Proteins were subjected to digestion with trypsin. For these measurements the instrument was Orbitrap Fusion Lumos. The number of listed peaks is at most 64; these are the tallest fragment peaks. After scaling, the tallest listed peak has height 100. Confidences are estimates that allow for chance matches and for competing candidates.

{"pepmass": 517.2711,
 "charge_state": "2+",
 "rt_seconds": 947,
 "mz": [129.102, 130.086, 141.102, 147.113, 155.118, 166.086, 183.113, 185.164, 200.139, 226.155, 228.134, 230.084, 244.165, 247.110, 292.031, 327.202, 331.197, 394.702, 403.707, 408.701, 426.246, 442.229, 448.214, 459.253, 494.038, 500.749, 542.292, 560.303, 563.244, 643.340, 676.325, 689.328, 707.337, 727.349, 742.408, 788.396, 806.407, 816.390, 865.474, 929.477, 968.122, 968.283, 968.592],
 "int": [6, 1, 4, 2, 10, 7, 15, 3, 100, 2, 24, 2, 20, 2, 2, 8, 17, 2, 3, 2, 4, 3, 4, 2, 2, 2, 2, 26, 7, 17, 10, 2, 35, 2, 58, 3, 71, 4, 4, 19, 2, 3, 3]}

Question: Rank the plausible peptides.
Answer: {"NIVDNAM(ox)LK": "98%"}

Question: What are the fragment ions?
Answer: {"129.102": "y1-H2O", "130.086": "y1-NH3", "147.113": "y1", "200.139": "a2", "228.134": "b2", "327.202": "b3", "394.702": "y7-H2O^2", "403.707": "y7^2", "442.229": "b4", "643.340": "y6-CH4SO", "689.328": "y6-H2O", "707.337": "y6", "742.408": "y7-CH4SO", "788.396": "y7-H2O", "806.407": "y7"}